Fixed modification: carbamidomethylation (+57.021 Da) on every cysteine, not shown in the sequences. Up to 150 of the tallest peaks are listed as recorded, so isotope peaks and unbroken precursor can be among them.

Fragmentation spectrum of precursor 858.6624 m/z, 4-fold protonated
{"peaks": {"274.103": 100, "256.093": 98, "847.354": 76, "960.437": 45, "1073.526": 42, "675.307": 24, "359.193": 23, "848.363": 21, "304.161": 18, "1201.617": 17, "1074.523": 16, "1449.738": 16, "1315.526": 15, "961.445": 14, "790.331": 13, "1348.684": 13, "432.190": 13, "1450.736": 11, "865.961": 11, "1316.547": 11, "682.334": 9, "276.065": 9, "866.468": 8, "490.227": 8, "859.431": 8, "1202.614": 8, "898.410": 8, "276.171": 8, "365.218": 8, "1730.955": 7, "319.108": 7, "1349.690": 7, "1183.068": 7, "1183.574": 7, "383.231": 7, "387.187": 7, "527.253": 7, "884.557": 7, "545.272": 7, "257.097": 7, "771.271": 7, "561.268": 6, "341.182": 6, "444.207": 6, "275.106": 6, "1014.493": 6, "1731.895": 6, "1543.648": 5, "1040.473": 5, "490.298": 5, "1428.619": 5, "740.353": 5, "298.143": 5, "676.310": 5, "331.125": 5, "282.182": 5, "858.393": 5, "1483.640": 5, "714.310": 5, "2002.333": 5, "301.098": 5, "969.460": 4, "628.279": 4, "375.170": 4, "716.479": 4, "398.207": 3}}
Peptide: ASDLGTCILHSEAACDPALTFKLLGDNAGEER
How sure: very likely
Lower-ranked matches: none
Precursor mass error: +2.1 ppm | Matched intensity: 79% | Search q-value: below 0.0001 | Protein match: Pentacotripeptide-repeat region of PRORP domain-containing protein (LtaPh_2904451, A0A640KL19) | Measured neutral mass: 3430.620 Da
Marked peaks: 256.093 b3-H2O | 257.097 b3-H2O 13C | 274.103 b3 | 275.106 b3 13C | 276.065 int. CD | 276.171 int. FK | 282.182 int. PAL | 301.098 int. GTC-H2O | 304.161 y2 | 319.108 int. GTC | 359.193 a4 | 375.170 int. TCI | 383.231 int. PALT | 387.187 b4 | 432.190 int. LGTC | 444.207 b5 | 490.227 y4 | 527.253 b6-H2O | 561.268 y5 | 675.307 y6 | 676.310 y6 13C | 790.331 y7 | 847.354 y8 | 848.363 y8 13C | 865.961 y16²⁺ | 866.468 y16²⁺ 13C | 960.437 y9 | 961.445 y9 13C | 1073.526 y10 | 1074.523 y10 13C | 1201.617 y11 | 1202.614 y11 13C | 1348.684 y12 | 1349.690 y12 13C | 1449.738 y13 | 1450.736 y13 13C

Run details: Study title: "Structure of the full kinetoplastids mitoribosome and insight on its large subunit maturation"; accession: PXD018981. Organisms in this study: Leishmania tarentolae and Trypanosoma cruzi cruzi. The proteins had been digested by trypsin. Instrument | Q Exactive.